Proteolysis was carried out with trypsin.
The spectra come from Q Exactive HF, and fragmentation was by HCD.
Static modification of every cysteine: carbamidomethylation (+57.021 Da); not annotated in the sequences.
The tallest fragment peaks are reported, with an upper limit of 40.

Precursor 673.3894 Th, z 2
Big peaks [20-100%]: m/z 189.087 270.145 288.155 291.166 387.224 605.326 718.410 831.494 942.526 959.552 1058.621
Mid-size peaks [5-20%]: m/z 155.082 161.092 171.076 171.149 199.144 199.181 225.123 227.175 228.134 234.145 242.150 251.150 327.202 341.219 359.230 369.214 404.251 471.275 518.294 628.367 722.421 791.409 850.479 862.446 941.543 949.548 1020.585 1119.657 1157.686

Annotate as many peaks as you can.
[(234.145, "y2 +SK"), (291.166, "y3 +G"), (404.251, "y4 +I"), (518.294, "y5 +N"), (605.326, "y6 +S"), (718.410, "y7 +L"), (831.494, "y8 +L"), (959.552, "y9 +Q"), (1058.621, "y10 +V"), (1157.686, "y11 +V"), (189.087, "b2 +ST"), (288.155, "b3 +V"), (387.224, "b4 +V"), (628.367, "b6 +QL"), (942.526, "b9 +LSN"), (941.543, "y9-H2O"), (471.275, "y9-H2O++"), (171.076, "b2-H2O"), (270.145, "b3-H2O"), (369.214, "b4-H2O"), (161.092, "a2"), (359.230, "a4"), (171.149, "internal-VV-CO"), (199.144, "internal-VV"), (199.181, "internal-LL-CO"), (227.175, "internal-LL"), (228.134, "internal-VQ"), (242.150, "internal-QL"), (327.202, "internal-VVQ"), (341.219, "internal-VQL")]

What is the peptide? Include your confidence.
STVVQLLSNIGSK, 0.99

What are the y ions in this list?
y2, y3, y4, y5, y6, y7, y8, y9, y10 and y11.

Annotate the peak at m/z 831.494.
The identity of the m/z 831.494 peak is y8: the last 8 residues (LLSNIGSK), charge 1+.

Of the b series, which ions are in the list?
b2, b3, b4, b6 and b9.